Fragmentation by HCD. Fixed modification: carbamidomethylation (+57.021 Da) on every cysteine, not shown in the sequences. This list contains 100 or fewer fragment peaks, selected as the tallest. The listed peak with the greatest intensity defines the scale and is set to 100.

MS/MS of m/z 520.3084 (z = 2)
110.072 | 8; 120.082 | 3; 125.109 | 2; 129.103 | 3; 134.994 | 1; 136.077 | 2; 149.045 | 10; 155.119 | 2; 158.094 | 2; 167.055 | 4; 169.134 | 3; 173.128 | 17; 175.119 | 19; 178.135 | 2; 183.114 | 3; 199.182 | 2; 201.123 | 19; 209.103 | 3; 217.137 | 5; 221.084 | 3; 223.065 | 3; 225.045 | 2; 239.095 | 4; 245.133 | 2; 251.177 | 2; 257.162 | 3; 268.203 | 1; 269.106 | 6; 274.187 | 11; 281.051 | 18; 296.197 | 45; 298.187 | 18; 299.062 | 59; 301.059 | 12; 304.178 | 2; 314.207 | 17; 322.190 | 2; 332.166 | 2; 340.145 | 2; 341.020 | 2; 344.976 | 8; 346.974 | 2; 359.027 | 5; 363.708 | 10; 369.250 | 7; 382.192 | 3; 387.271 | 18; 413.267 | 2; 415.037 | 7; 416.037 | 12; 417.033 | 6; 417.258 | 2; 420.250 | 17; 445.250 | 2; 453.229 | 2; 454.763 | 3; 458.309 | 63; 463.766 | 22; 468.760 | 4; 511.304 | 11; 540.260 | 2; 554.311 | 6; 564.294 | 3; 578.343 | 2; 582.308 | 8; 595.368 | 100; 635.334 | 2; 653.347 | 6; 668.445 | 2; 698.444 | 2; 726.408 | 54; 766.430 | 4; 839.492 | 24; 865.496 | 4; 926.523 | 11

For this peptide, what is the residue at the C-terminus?
Arginine (R).

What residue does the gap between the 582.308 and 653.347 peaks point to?
Taking the difference yields 71.039, in agreement with alanine (A), residue mass 71.037.

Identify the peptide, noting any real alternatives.
1) LSLMHAIVR, 0.99

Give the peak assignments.
y5 at 595.368 | y4 at 458.309 | y6 at 726.408 | b3-H2O at 296.197 | y7 at 839.492 | y8 2+ at 463.766 | y1 at 175.119 | b2 at 201.123 | y5 2+ at 298.187 | y3 at 387.271 | b3 at 314.207 | y7 2+ at 420.250 | a2 at 173.128 | y8 at 926.523 | y2 at 274.187 | precursor-H2O 2+ at 511.304 | y6 2+ at 363.708 | b5 at 582.308 | imm. H at 110.072 | b6 at 653.347 | MH internal at 269.106 | a5 at 554.311 | LM-CO internal at 217.137 | b7 at 766.430 | b8 at 865.496 | HA internal at 209.103 | LMH internal at 382.192 | y8-H2O 2+ at 454.763 | b5-H2O at 564.294 | y2-NH3 at 257.162 | b2-H2O at 183.114 | MHA internal at 340.145 | SLM internal at 332.166 | LMHA internal at 453.229 | LM internal at 245.133 | y1-NH3 at 158.094 | b6-H2O at 635.334 | HAI internal at 322.190 | b4 at 445.250 | y5-NH3 at 578.343